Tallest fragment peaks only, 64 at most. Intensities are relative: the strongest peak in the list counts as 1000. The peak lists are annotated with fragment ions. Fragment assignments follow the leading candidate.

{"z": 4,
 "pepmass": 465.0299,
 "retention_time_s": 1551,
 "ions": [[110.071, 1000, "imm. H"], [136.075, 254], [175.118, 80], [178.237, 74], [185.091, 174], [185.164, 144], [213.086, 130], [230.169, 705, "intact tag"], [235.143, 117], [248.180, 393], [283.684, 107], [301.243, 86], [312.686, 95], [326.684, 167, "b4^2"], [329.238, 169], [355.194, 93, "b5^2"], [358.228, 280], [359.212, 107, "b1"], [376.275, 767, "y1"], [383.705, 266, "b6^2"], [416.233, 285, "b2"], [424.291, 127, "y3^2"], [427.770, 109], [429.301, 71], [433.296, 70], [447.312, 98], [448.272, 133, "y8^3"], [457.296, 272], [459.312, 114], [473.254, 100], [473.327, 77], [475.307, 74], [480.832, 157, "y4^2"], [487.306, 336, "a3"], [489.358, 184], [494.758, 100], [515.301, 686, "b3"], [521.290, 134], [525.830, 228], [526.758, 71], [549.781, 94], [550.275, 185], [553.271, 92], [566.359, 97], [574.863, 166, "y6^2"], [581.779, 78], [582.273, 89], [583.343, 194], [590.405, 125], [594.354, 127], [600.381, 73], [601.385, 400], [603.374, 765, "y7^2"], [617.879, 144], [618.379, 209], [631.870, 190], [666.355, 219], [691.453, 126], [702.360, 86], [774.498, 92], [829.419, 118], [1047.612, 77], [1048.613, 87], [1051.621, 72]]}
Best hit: [TMT6plex]-EGVHGGMINK[TMT6plex]K[TMT6plex]
Estimated confidence: 0.99
Chemical formula: C73[13C]12H144N19[15N]3O21S
Precursor error: -0.3 ppm
Share of listed intensity explained: 46%
Bond coverage: 9 of 10
Residues whose order the peaks leave open: N9-K10

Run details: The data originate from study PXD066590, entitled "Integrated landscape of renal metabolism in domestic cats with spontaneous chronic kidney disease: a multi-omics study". Material from Felis catus was analysed. Recorded for this sample: material: kidney cortex. Protease for the digest: trypsin. Source instrument: Orbitrap Fusion Lumos.